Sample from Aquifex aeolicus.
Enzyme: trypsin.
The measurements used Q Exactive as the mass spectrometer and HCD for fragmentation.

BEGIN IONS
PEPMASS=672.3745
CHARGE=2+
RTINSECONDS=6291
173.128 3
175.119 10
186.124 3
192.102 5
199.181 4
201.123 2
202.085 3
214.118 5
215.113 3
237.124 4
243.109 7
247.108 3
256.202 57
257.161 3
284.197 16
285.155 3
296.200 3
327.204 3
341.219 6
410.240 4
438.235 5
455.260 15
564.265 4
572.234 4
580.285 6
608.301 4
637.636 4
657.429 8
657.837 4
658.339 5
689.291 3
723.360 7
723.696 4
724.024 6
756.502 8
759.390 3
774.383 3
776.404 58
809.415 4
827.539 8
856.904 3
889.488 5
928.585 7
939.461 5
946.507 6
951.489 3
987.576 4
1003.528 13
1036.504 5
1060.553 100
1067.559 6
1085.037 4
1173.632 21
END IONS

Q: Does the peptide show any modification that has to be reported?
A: Yes. Present: carbamidomethylation on the N-terminus.

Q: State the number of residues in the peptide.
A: A total of 14 residues.

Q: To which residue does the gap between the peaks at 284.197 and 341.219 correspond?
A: Taking the difference yields 57.022, in agreement with glycine (G), residue mass 57.021.

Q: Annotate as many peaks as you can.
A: 175.12 (y1 +R), 580.29 (y6), 776.40 (y8 +PV), 889.49 (y9 +L), 946.51 (y10 +G), 1003.53 (y11 +G), 1060.55 (y12 +G), 1173.63 (y13 +L), 284.20 (b2 +[Carbamidomethyl]-IL), 341.22 (b3 +G), 455.26 (b5 +GG), 215.11 (y2-NH3), 256.20 (a2), 285.16 (internal-LGGG)

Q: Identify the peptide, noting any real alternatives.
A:
1. [Carbamidomethyl]-ILGGGLPVGAYGGR: 0.85